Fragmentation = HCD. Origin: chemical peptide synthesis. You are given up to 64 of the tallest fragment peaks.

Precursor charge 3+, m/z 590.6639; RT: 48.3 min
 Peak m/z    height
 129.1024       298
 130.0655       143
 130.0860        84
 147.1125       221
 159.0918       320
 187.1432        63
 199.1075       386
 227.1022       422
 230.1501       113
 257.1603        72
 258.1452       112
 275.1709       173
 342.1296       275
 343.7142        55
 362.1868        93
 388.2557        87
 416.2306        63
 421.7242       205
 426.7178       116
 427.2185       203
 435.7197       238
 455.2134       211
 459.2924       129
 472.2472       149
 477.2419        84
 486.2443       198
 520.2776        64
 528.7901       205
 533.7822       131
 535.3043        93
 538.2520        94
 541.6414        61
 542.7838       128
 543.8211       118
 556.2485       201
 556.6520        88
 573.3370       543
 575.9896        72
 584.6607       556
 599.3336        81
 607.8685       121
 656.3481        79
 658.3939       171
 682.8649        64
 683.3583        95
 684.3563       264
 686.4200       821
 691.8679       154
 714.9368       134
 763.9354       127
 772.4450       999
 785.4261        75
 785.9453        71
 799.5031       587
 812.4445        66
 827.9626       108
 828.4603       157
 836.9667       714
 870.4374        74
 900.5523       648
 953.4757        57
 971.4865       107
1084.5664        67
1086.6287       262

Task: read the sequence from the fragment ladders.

Neutral mass 1768.970 Da (precursor m/z 590.6639, 3+).

y ladder from the C-terminus, baseline water + proton = 19.018:
y1 147.1125: +128.0947 = K
y2 275.1709: +128.0584 = Q
y3 388.2557: +113.0848 = L/I
y4 459.2924: +71.0367 = A
y5 573.3370: +114.0446 = N
y6 686.4200: +113.0830 = L/I
y7 799.5031: +113.0831 = L/I
y8 900.5523: +101.0492 = T
y9 1086.6287: +186.0764 = W
Delta (MH+ - last y): 683.35 = an unresolved gap

The b ladder begins at 1.007 (a proton) and is read from the N-terminus:
b2 227.1022: +226.0949 = possibly E + P (order not shown)
b3 342.1296: +115.0274 = D
b4 455.2134: +113.0838 = L/I
b6 684.3563: +229.1429 = possibly K + T (order not shown)
b7 870.4374: +186.0811 = W
b8 971.4865: +101.0491 = T
b9 1084.5664: +113.0799 = L/I

Together the steps give (226.0949 Da)DL(229.1429 Da)WTLLNALQK, with each open stretch written as its mass. Leu and Ile weigh the same, so both are written L.

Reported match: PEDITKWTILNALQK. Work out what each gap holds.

226.0949 Da is PE, whose residues add up to 226.095.
229.1429 Da is TK, whose residues add up to 229.143.
Whole peptide: calculated 1768.972 Da, measured 1768.970.

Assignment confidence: very high
Assigned peaks: y1-18 (129.1024) | y1-17 (130.0860) | y1 (147.1125) | imm(W) (159.0918) | a2 (199.1075) | b2 (227.1022) | y4^2+ (230.1501) | y2-18 (257.1603) | y2-17 (258.1452) | y2 (275.1709) | b3 (342.1296) | y6^2+ (343.7142) | y3 (388.2557) | int. TKW (416.2306) | b7-18^2+ (426.7178) | a4 (427.2185) | b7^2+ (435.7197) | b4 (455.2134) | y4 (459.2924) | b8-18^2+ (477.2419) | b8^2+ (486.2443) | b9-18^2+ (533.7822) | y9-17^2+ (535.3043) | b5-18 (538.2520) | b9^2+ (542.7838) | y9^2+ (543.8211) | y5 (573.3370) | prec-18^3+ (584.6607) | b10^2+ (599.3336) | y10^2+ (607.8685) | b11^2+ (656.3481) | y11^2+ (658.3939) | b12-18^2+ (682.8649) | b12-17^2+ (683.3583) | b6 (684.3563) | y6 (686.4200) | b12^2+ (691.8679) | y12^2+ (714.9368) | y13-17^2+ (763.9354) | y13^2+ (772.4450) | y7 (799.5031) | b14^2+ (812.4445) | y14-18^2+ (827.9626) | y14-17^2+ (828.4603) | y14^2+ (836.9667) | b7 (870.4374) | y8 (900.5523) | b8-18 (953.4757) | b8 (971.4865) | b9 (1084.5664) | y9 (1086.6287)